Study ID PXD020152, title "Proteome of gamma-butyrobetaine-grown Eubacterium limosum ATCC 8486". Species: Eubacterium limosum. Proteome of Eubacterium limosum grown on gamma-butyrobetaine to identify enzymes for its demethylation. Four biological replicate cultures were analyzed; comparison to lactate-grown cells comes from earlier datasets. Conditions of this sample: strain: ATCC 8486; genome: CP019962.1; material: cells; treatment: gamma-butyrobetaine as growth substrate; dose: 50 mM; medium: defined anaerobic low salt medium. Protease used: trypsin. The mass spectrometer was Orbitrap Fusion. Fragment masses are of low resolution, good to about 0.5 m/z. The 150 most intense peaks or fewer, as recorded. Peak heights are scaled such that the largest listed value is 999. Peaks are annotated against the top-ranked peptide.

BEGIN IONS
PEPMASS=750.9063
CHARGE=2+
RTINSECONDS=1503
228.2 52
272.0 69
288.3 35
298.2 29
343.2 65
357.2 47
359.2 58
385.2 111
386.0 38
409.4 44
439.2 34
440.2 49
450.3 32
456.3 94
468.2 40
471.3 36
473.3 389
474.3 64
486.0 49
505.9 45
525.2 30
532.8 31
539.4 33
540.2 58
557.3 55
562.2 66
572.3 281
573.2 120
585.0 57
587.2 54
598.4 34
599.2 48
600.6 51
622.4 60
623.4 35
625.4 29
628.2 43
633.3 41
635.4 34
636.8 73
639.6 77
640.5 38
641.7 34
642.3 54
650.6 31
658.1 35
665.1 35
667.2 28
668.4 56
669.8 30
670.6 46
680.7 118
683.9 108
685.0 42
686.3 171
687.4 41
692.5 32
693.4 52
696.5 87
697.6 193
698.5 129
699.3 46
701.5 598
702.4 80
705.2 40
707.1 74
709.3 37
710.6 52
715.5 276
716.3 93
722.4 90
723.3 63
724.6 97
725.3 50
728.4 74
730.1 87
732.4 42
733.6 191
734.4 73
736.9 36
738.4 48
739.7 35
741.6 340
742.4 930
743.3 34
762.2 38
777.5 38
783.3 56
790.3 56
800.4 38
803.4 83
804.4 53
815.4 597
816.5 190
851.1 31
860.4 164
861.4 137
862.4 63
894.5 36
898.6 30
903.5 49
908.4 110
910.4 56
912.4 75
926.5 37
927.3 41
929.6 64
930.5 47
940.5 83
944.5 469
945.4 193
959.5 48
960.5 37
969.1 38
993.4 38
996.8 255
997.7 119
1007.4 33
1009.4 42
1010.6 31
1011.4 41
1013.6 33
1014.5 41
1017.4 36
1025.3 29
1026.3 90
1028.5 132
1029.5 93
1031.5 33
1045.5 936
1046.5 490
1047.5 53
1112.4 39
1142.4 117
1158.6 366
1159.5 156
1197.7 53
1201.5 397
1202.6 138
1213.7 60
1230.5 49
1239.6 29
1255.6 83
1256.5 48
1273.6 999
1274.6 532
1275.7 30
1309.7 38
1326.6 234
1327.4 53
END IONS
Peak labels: 288.3 y2+, 343.2 b3+, 359.2 y3+, 439.2 b4-NH3+, 456.3 b4+, 473.3 y4+, 474.3 y4+ M+1, 540.2 b5-NH3+, 557.3 b5+, 572.3 y5+, 573.2 y5+ M+1, 686.3 b6+, 687.4 b6+ M+1, 701.5 y12++ or y6+, 741.6 p-H2O++, 783.3 b7-NH3+, 800.4 b7+, 815.4 y7+, 816.5 y7+ M+1, 912.4 b8-NH3+, 944.5 y8+, 945.4 y8+ M+1, 1011.4 b9-NH3+, 1028.5 b9+, 1029.5 b9+ M+1, 1045.5 y9+, 1046.5 y9+ M+1, 1142.4 b10+, 1158.6 y10+, 1159.5 y10+ M+1, 1255.6 y11-H2O+, 1273.6 y11+, 1274.6 y11+ M+1, 1309.7 b12-NH3+, 1326.6 b12+, 1327.4 b12+ M+1
Putative peptide: VKDLTENEVNALR
Assignment confidence: 99%
PTMs: none | Elemental formula: C63H109N19O23 | Monoisotopic mass: 1499.7944 Da | Precursor mass error: +2.4 ppm | Intensity explained: 50% | Bond coverage: 11 of 12 | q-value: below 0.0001 | Protein's organism: Eubacterium limosum | Observed mass: 1499.798 Da | Order not fixed by the main ion series: V1-K2